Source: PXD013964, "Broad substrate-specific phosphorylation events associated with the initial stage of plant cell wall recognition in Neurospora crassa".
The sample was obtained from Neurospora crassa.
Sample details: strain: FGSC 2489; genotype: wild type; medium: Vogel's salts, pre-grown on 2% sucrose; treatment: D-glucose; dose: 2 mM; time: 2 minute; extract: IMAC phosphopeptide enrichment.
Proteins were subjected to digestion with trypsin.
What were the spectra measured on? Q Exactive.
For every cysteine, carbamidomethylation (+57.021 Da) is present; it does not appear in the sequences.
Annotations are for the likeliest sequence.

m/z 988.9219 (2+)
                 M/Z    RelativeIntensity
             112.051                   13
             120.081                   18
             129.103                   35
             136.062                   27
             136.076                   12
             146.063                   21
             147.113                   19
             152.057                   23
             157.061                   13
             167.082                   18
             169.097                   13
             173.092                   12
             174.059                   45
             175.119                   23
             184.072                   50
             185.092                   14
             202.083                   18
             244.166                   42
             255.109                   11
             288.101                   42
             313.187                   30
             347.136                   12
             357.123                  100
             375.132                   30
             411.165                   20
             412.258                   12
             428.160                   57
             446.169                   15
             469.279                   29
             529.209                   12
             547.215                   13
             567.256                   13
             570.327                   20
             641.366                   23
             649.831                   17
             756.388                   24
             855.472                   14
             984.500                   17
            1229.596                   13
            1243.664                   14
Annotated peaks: 357.123 b3-H2O | 428.160 b4-H2O | 184.072 NS-H2O internal | 174.059 b1 | 288.101 b2 | 244.166 y2 | 129.103 y1-H2O | 313.187 y3-H3PO4 | 375.132 b3 | 469.279 y5-H3PO4 | 756.388 y8-H3PO4 | 641.366 y7-H3PO4 | 146.063 a1 | 411.165 y3 | 570.327 y6-H3PO4 | 147.113 y1 | 120.081 immonium F | 202.083 NS internal | 984.500 y10-H3PO4 | 446.169 b4 | 855.472 y9-H3PO4 | 567.256 y5 | 547.215 b5 | 529.209 b5-H2O | 173.092 AT internal | 347.136 a3 | 412.258 y4-H3PO4
Best hit: [Acetyl]-MNSATSNFEVDATGVS[Phospho]PK
Assignment confidence: firm, 99%
PTMs: acetylation on the N-terminus and phosphorylation on S16
Elemental formula: C79H126N21O34PS
Calculated monoisotopic mass: 1975.8234 Da
Intensity explained: 78%
Bonds covered: 9 of 17
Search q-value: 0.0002
Source protein: Aldo-keto reductase family 1 member C13 (mig-5, Q1K5R1)
Protein's organism: Neurospora crassa
Precursor neutral mass: 1975.829 Da